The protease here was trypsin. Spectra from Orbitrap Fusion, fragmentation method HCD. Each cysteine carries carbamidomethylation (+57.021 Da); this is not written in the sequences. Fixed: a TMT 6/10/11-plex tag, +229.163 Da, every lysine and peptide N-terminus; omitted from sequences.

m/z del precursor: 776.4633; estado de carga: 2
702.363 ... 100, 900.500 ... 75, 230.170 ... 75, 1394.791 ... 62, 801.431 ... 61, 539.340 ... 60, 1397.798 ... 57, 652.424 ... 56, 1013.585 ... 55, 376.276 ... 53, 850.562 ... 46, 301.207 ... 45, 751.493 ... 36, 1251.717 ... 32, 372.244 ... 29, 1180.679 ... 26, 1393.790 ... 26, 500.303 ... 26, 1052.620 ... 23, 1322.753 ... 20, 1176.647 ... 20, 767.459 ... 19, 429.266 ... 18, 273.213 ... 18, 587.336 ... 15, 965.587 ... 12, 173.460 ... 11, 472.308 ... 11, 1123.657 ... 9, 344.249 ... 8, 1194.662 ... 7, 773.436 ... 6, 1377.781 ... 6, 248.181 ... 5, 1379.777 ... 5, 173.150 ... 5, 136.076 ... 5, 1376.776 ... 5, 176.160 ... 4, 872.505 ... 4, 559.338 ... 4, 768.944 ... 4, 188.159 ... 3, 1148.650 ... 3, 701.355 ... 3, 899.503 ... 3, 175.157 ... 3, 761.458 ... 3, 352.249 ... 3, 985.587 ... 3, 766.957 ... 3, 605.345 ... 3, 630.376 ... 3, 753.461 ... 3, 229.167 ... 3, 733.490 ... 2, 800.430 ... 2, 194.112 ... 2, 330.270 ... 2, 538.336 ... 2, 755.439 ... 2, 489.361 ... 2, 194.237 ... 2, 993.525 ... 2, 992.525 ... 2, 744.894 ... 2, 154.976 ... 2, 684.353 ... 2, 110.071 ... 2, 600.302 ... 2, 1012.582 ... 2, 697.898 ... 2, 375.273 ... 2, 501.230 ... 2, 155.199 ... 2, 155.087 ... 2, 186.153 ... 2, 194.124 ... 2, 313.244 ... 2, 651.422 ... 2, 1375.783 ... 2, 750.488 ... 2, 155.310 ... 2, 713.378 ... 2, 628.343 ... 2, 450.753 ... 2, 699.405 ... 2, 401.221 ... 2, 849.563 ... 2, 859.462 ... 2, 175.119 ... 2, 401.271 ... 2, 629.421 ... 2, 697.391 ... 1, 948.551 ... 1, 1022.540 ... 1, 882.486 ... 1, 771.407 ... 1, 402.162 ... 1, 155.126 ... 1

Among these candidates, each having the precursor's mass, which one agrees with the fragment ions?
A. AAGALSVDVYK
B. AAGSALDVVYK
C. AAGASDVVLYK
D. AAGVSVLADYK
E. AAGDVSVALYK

Candidate C. For the b and y ions, the match counts are 12 for A, 12 for B, 20 for C, 10 for D and 12 for E.

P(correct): 0.99
Peak annotations:
imm(Y)	136.076
intact tag	230.170
a1	273.213
b1	301.207
a2	344.249
b2	372.244
y1	376.276
a3	401.271
b3	429.266
a4	472.308
b4	500.303
y2	539.340
a5	559.338
b5	587.336
y3	652.424
b6-18	684.353
b6	702.363
y4	751.493
precursor-18^2	767.459
a7	773.436
b7	801.431
y5	850.562
a8	872.505
b8-18	882.486
b8	900.500
y6	965.587
a9	985.587
b9	1013.585
y7	1052.620
y8	1123.657
a10	1148.650
b10	1176.647
y9	1180.679
y10	1251.717